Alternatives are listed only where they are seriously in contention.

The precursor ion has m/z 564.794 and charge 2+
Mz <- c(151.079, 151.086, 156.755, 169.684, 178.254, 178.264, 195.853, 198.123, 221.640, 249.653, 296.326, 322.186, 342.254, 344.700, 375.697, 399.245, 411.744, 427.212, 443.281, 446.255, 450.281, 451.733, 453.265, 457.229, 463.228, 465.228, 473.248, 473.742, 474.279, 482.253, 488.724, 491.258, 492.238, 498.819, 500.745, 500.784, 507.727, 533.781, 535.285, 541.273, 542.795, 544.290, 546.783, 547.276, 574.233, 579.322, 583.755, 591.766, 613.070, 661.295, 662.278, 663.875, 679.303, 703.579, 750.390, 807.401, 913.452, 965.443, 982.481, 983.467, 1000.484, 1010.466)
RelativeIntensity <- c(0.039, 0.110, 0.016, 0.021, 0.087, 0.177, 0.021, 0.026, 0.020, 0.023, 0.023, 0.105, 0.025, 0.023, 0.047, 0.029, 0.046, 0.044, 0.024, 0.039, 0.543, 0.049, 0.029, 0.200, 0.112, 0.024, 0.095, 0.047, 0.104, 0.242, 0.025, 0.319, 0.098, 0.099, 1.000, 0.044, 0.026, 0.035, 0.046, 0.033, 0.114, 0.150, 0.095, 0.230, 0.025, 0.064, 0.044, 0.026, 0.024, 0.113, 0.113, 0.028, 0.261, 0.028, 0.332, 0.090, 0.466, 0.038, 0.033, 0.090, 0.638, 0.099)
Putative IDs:
  KSYGNEKRF (almost certain)
Modifications: none
Chemical formula: C50H77N15O15
Order not fixed by the main ion series: G4-N5
What each peak is:
- y8++, 500.745
- y8, 1000.484
- y3, 450.281
- y7, 913.452
- y6, 750.390
- b6, 679.303
- b8++, 482.253
- y7++, 457.229
- b6-H2O, 661.295
- b6-NH3, 662.278
- y2, 322.186
- b8-H2O++, 473.248
- b7, 807.401
- y4, 579.322
- y6++, 375.697
- b8-NH3++, 473.742
- y8-H2O, 982.481
- b2-H2O, 198.123

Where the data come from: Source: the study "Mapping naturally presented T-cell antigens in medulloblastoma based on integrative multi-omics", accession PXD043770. Sample origin: Homo sapiens. The sample: material: brain tumor tissue; clinical group: medulloblastoma; extract: HLA class I immunoprecipitation (W6/32). The peptides went into the measurement without being digested by a protease. Instrument: Orbitrap Fusion Lumos (fragmentation by CID).